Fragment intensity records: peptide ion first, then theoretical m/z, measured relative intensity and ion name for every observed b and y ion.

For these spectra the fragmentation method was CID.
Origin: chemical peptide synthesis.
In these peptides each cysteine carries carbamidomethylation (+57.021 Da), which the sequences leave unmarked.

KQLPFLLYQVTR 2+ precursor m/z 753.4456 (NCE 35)
257.1608 20 b2
276.1666 20 y2
370.2449 150 b3
375.2350 20 y3
503.2936 60 y4
568.8268 60 y9++
614.3661 20 b5
625.3688 60 y10++
666.3569 190 y5
689.3981 40 y11++
727.4501 50 b6
779.4410 170 y6
840.5342 60 b7
892.5251 90 y7
1003.5975 30 b8
1039.5935 60 y8
1131.6561 10 b9
1136.6462 999 y9
1230.7245 20 b10
1249.7303 270 y10
1331.7722 10 b11
1377.7889 110 y11

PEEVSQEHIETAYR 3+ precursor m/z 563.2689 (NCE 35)
175.1190 20 y1
227.1026 120 b2
338.1823 10 y2
356.1452 100 b3
409.2194 30 y3
445.2299 90 y7++
455.2137 120 b4
468.7065 170 b8++
509.7513 30 y8++
510.2671 100 y4
525.2485 110 b9++
542.2457 40 b5
573.7805 20 y9++
589.7698 30 b10++
617.2966 370 y10++
639.3097 230 y5
640.2937 100 b11++
666.8307 320 y11++
670.3043 20 b6
675.8123 20 b12++
731.3521 999 y12++
752.3937 160 y6
757.3439 20 b13++
795.8734 450 y13++
799.3469 40 b7
889.4526 40 y7
936.4058 30 b8
1018.4952 20 y8

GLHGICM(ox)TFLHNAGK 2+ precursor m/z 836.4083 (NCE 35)
275.1714 23 y3
308.1717 93 b3
365.1932 116 b4
389.2143 116 y4
478.2773 186 b5
526.2732 209 y5
597.7734 23 y10++
638.3079 93 b6
639.3573 186 y6
642.3048 70 b11++
654.3154 46 y11++
682.8261 209 y12++
699.3263 163 b12++
734.8448 279 b13++
751.3556 999 y13++
763.3556 302 b14++
785.3433 70 b7
786.4257 349 y7
807.8976 116 y14++
886.3910 46 b8
887.4734 116 y8
1033.4594 93 b9
1034.5088 116 y9
1146.5435 232 b10
1194.5394 349 y10
1283.6024 186 b11
1307.6235 70 y11
1364.6449 325 y12
1397.6453 93 b12
1525.7039 70 b14

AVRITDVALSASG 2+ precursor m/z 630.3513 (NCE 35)
234.1084 20 y3
321.1405 80 y4
327.2139 10 b3
413.7427 30 b8++
434.2245 70 y5
440.2980 20 b4
470.2847 90 b9++
505.2617 290 y6
513.8007 130 b10++
541.3456 340 b5
549.3193 150 b11++
592.8353 999 b12++
594.8328 40 y12++
604.3301 30 y7
656.3726 40 b6
719.3570 10 y8
755.4410 160 b7
826.4781 150 b8
933.4888 10 y10
939.5622 350 b9
1026.5942 110 b10
1097.6313 80 b11

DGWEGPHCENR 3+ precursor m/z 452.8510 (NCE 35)
145.0846 10 y2++
173.0557 40 b2
289.1619 20 y2
358.1507 40 y5++
359.1350 220 b3
390.1590 70 b7++
406.6770 120 y6++
435.1878 919 y7++
470.1743 100 b8++
488.1776 80 b4
499.7091 999 y8++
578.2351 10 y4
592.7487 559 y9++
621.2595 60 y10++

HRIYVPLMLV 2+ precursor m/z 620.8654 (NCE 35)
231.1703 30 y2
362.2108 10 y3
440.2636 90 b7++
505.7838 529 b8++
562.3259 999 b9++
570.3147 30 b4
572.3477 190 y5
669.3831 230 b5
671.4160 20 y6
879.5200 70 b7
1010.5604 110 b8

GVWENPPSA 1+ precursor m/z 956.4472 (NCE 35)
274.1397 20 y3
371.1925 999 y4
485.2354 150 y5
586.2620 40 b5
614.2780 30 y6
683.3148 170 b6
780.3675 20 b7
800.3574 150 y7
867.3995 150 b8

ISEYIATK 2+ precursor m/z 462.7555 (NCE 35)
147.1128 30 y1
201.1234 300 b2
248.1605 60 y2
319.1976 100 y3
330.1660 30 b3
362.6974 60 y6++
406.2134 40 y7++
432.2816 80 y4
493.2293 40 b4
595.3450 260 y5
606.3134 30 b5
677.3505 40 b6
724.3876 999 y6
778.3981 20 b7
811.4196 609 y7

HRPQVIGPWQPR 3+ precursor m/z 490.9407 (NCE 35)
175.1190 20 y1
260.1429 100 b4++
272.1717 150 y2
293.6584 20 y4++
294.1673 120 b2
309.6772 500 b5++
342.1848 559 y5++
366.2192 669 b6++
370.6956 330 y6++
391.2201 20 b3
394.7299 689 b7++
400.2303 130 y3
427.2376 100 y7++
443.2563 30 b8++
476.7718 50 y8++
519.2786 120 b4
536.2960 40 b9++
540.8011 10 y9++
586.3096 170 y4
589.3275 150 y10++
600.3253 110 b10++
618.3470 490 b5
667.3780 60 y11++
683.3624 470 y5
731.4311 270 b6
740.3839 999 y6
788.4526 170 b7
853.4679 110 y7
952.5363 20 y8

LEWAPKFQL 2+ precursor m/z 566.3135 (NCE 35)
243.1339 390 b2
260.1605 10 y2
407.2289 20 y3
429.2133 240 b3
436.7369 90 b7++
445.2502 420 y7++
500.2504 989 b4
509.7715 40 y8++
535.3239 20 y4
597.3031 20 b5
632.3766 999 y5
703.4138 340 y6
725.3981 10 b6
872.4665 110 b7
889.4930 839 y7
1000.5251 140 b8
1018.5356 10 y8

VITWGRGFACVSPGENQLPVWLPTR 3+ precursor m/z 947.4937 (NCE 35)
373.2194 230 y3
434.7556 50 y7++
486.3035 220 y4
491.2976 10 y8++
574.7871 30 b10++
612.3484 10 y10++
624.3214 30 b11++
667.8373 80 b12++
672.3828 190 y5
705.3804 10 y12++
713.4093 30 b6
744.8745 30 b14++
753.9068 979 y13++
771.4512 30 y6
797.4229 330 y14++
809.3958 60 b15++
846.9570 40 y15++
866.4172 60 b16++
868.5040 999 y7
917.4992 100 b8
926.9724 80 y16++
930.4465 290 b17++
962.4909 10 y17++
981.5880 180 y8
986.9885 749 b18++
988.5363 400 b9
1035.5149 30 b19++
1036.0251 30 y18++
1064.5359 20 y19++
1085.0491 170 b20++
1109.6466 60 y9
1142.5864 20 y20++
1148.5670 90 b10
1171.0972 70 y21++
1178.0887 340 b21++
1223.6896 80 y10
1234.6309 549 b22++
1247.6354 240 b11
1264.1368 20 y22++
1283.1572 10 b23++
1314.6606 60 y23++
1333.6810 10 b24++
1334.6674 400 b12
1409.7535 20 y12
1506.8064 150 y13
1593.8384 60 y14
1972.9698 30 b18

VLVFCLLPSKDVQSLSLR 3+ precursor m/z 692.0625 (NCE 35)
213.1598 60 b2
288.2030 20 y2
312.2282 50 b3
352.2085 20 y6++
375.2350 90 y3
459.2966 20 b4
488.3191 70 y4
523.3036 20 y9++
566.8196 20 y10++
575.3511 210 y5
615.3461 480 y11++
619.3272 20 b5
636.8547 120 b11++
671.8881 320 y12++
686.3889 20 b12++
703.4097 280 y6
728.4301 150 y13++
732.4113 90 b6
750.4182 110 b13++
793.9342 50 b14++
802.4781 10 y7
808.4454 220 y14++
845.4954 250 b7
850.4762 30 b15++
881.9797 679 y15++
893.9922 10 b16++
917.5051 20 y8
931.5139 999 y16++
942.5481 10 b8
988.0559 60 y17++
1272.7020 60 b11
1371.7705 30 b12

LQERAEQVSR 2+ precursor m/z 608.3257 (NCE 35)
175.1190 80 y1
242.1499 140 b2
262.1510 110 y2
361.2194 110 y3
364.1903 20 b6++
371.1925 50 b3
423.2330 999 y7++
428.2196 70 b7++
477.7538 30 b8++
487.7543 120 y8++
489.2780 659 y4
521.2698 40 b9++
527.2936 210 b4
551.7836 130 y9++
598.3307 100 b5
618.3206 200 y5
689.3577 569 y6
727.3734 739 b6
855.4319 340 b7
954.5003 420 b8
974.5014 10 y8
1041.5323 380 b9